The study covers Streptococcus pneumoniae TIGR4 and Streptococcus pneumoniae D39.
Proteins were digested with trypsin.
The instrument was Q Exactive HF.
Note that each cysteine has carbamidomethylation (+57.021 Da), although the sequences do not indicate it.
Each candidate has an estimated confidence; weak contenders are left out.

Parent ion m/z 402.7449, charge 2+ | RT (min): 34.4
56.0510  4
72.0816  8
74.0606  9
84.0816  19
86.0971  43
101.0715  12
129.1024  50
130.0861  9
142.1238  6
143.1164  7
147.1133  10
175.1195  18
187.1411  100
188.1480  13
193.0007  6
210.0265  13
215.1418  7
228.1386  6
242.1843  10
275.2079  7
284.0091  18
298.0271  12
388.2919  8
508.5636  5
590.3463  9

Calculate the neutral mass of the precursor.
Take the m/z, subtract 1.00728, multiply what remains by 2, and you get 803.475 Da.

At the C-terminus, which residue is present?
The residue is lysine (K).

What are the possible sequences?
1) TISDLKK - 0.90

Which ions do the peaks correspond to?
mz,ion
147.11,y1
275.21,y2
388.29,y3
590.35,y5
215.14,b2
129.10,y1-H2O
130.09,y1-NH3
74.06,a1
187.14,a2
242.18,internal LK
84.08,Imm-K-NH3
86.10,Imm-L/I

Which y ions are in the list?
y1, y2, y3 and y5.

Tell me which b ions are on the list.
b2.

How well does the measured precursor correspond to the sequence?
The calculated value is m/z 402.7449, and the resulting error is 0.0 ppm.

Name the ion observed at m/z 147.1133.
The ion y1 gives the peak at m/z 147.1133; it corresponds to the last residue (K), charge 1+.